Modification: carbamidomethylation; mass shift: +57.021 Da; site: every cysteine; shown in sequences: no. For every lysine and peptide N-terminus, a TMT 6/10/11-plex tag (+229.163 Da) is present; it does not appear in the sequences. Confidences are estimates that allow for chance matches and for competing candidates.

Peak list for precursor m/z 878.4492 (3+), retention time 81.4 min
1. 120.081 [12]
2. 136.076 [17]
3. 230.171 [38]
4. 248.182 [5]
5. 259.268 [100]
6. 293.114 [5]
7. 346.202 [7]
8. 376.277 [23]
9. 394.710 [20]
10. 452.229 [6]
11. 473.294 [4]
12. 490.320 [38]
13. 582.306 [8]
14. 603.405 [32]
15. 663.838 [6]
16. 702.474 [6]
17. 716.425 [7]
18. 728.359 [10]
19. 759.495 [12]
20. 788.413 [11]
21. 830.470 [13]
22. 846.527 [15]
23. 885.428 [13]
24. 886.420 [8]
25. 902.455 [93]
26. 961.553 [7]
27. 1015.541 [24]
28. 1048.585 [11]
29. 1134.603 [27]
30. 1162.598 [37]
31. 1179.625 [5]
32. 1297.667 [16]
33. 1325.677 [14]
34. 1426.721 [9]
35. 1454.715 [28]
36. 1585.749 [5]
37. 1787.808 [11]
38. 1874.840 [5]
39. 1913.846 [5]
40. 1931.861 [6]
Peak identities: 376.28 y1 +K; 490.32 y2 +N; 603.41 y3 +I; 702.47 y4 +V; 759.50 y5 +G; 846.53 y6 +S; 961.55 y7 +D; 1048.59 y8 +S; 1179.63 y9 +M; 902.46 b6; 1015.54 b7 +L; 1162.60 b8 +F; 1325.68 b9 +Y; 1454.72 b10 +E; 1585.75 b11 +M; 1787.81 b13 +SD; 1874.84 b14 +S; 1931.86 b15 +G; 473.29 y2-NH3; 885.43 b6-NH3; 1913.85 b15-H2O; 1426.72 a10; 293.11 int(YE); 120.08 Imm-F; 136.08 Imm-Y; 230.17 cleaved tag
Best candidate: TREGNDLFYEMSDSGVINK
Assignment confidence: fairly high, 95%
Lower-ranked matches: none
Mods: only the fixed ones; Molecular formula: C108[13C]8H183N27[15N]2O38S; Calculated mass: 2632.3209 Da; Backbone bonds with an ion: 13 of 18; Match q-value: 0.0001; Protein match: ATP synthase subunit beta (atpD, P37809); Residues: 192-210; Residues the ladder does not order: T1-D6

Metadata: Source organism: Bacillus subtilis PY79. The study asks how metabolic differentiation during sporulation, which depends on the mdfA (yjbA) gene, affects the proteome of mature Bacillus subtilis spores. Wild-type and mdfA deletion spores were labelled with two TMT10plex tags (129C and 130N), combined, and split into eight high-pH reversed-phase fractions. Sample conditions: strain: PY79; material: mature spores; extract: high pH reversed-phase peptide fraction; fraction: 3. The digestion used trypsin. Run on Orbitrap Fusion.